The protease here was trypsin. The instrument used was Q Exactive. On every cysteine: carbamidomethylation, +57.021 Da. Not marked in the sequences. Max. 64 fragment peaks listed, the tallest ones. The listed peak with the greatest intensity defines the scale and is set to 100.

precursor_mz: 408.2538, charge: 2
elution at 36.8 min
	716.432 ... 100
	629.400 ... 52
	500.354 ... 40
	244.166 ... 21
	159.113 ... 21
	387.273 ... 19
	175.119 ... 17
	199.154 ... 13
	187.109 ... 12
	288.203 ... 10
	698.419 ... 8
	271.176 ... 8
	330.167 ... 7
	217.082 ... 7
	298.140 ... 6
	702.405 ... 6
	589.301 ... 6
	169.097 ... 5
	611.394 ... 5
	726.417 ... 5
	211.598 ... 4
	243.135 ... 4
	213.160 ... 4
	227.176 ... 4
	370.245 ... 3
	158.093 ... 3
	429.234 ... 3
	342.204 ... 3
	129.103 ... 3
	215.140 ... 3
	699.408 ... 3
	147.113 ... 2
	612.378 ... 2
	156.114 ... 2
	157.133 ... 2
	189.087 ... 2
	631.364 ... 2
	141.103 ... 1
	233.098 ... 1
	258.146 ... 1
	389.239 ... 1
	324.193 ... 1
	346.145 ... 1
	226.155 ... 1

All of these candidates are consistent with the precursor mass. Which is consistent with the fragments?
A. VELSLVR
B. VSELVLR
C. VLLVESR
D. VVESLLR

Select B (VSELVLR). b and y ions matched to peaks: 5 for A, 8 for B, 3 for C and 3 for D.

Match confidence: very high
Peak labels:
716.432,y(6)
629.400,y(5)
500.354,y(4)
159.113,a(2)
387.273,y(3)
175.119,y(1)
187.109,b(2)
288.203,y(2)
698.419,y(6)-18
271.176,y(2)-17
330.167,internal SEL
217.082,internal SE
298.140,b(3)-18
169.097,b(2)-18
611.394,y(5)-18
243.135,internal EL
213.160,internal LV
370.245,y(3)-17
158.093,y(1)-17
429.234,b(4)
342.204,internal ELV
215.140,internal EL-28
699.408,y(6)-17
612.378,y(5)-17
189.087,internal SE-28
324.193,internal ELV-18